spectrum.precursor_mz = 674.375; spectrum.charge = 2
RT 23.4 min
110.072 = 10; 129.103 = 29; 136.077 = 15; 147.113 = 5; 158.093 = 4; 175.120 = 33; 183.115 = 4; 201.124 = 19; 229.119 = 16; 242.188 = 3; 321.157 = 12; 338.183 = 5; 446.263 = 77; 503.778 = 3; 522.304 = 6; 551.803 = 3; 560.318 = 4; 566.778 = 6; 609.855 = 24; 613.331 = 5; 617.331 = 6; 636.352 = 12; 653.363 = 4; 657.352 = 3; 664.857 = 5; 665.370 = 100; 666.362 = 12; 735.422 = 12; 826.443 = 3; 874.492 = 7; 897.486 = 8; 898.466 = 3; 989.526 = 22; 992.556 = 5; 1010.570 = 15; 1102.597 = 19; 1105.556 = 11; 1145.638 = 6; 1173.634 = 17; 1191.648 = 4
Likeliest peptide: EVIDRVNALYR
Match probability: 99%
Calculated mass: 1346.7306 Da; Intensity explained: 81%; Neutral mass: 1346.735 Da; Order not shown by the fragments: none
Fragment matches: 175.120 is y1; 338.183 is y2; 522.304 is y4; 636.352 is y5; 735.422 is y6; 446.263 is y7²⁺; 503.778 is y8²⁺; 560.318 is y9²⁺; 609.855 is y10²⁺; 229.119 is b2; 613.331 is b5; 826.443 is b7; 897.486 is b8; 1010.570 is b9; 1173.634 is b10; 158.093 is y1-NH3; 321.157 is y2-NH3; 874.492 is y7-NH3; 989.526 is y8-NH3; 1102.597 is y9-NH3; 551.803 is y9-NH3²⁺; 992.556 is b9-H2O; 201.124 is a2; 1145.638 is a10; 665.370 is p-H2O²⁺; 136.077 is immonium Y

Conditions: The sample was sourced from Desulfofundulus sp. TPOSR. Experimental condition: strain: TPOSR (DSM 110707); genome: GCF_011393055.1; material: cells; treatment: lactate (20 mM) as electron donor; time: mid-exponential phase. Proteins were digested with trypsin. Instrument: Orbitrap Exploris 480; fragmentation: HCD.